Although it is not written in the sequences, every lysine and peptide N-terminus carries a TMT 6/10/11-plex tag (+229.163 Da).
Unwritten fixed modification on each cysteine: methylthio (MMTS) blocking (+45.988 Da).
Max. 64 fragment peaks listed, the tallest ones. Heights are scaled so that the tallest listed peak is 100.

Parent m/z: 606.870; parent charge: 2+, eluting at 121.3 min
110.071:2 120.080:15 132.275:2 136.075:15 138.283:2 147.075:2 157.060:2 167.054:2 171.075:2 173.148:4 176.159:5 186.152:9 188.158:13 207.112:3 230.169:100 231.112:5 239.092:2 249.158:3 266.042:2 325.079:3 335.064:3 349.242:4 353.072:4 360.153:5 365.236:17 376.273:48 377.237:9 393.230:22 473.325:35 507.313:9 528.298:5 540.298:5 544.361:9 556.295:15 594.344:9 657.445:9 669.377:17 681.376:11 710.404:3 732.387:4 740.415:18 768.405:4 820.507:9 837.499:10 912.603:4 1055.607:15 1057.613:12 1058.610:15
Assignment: SPASPAPK
Confidence: 0.85
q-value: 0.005 | Protein: Protein kintoun (Dnaaf2, Q5FVL7) | Organism: Rattus norvegicus | Observed mass: 1211.725 Da
Peak assignments:
- tag ion, 230.169
- y1, 376.273
- y2, 473.325
- b6, 740.415
- b5, 669.377
- y3, 544.361

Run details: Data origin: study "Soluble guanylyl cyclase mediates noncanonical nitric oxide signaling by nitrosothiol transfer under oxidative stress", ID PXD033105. The study's record names Mus musculus and Rattus norvegicus. The study asks how soluble guanylyl cyclase (GC1) alpha subunit transfers nitrosothiols to other proteins (transnitrosation) under oxidative stress, including to oxidized thioredoxin 1 and RhoA. Cysteine S-nitrosation targets were identified by TMT-labelled quantitative proteomics with biotin-switch enrichment of modified peptides. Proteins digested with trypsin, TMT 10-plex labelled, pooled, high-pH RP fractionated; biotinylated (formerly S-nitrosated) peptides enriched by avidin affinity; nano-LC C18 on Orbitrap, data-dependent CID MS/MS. The peptides result from digestion with trypsin. Measured on Q Exactive HF.